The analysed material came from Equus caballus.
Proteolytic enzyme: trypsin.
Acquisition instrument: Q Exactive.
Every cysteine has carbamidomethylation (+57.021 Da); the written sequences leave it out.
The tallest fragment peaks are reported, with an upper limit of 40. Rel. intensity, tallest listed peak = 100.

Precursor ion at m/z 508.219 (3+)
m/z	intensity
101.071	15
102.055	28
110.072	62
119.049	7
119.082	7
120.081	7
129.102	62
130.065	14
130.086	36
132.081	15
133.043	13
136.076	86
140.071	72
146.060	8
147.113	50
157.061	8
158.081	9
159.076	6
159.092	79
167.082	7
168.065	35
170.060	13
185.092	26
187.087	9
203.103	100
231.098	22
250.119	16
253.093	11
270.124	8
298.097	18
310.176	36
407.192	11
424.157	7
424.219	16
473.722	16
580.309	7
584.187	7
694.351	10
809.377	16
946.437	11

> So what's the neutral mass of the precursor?
In daltons, 1521.635, from (m/z − 1.00728) × 3.

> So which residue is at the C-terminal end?
K, that is, lysine.

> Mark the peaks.
| m/z | ion |
|---|---|
| 147.11 | y1 |
| 310.18 | y2 |
| 424.22 | y3 |
| 580.31 | y5 |
| 694.35 | y6 |
| 809.38 | y7 |
| 946.44 | y8 |
| 473.72 | y8^2 |
| 231.10 | b2 |
| 129.10 | y1-H2O |
| 130.09 | y1-NH3 |
| 407.19 | y3-NH3 |
| 203.10 | a2 |
| 253.09 | int HD |
| 298.10 | int CH |
| 424.16 | int HDNG |
| 102.06 | Imm-E |
| 110.07 | Imm-H |
| 133.04 | Imm-C(cam) |
| 136.08 | Imm-Y |
| 159.09 | Imm-W |

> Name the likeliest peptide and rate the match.
TEWCHDNGVNYK [secure]

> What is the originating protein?
Isoform 2 of Fibronectin (FN1, Q28377-2), residues 2082 to 2093.

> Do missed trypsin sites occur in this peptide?
There are none.

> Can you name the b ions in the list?
b2.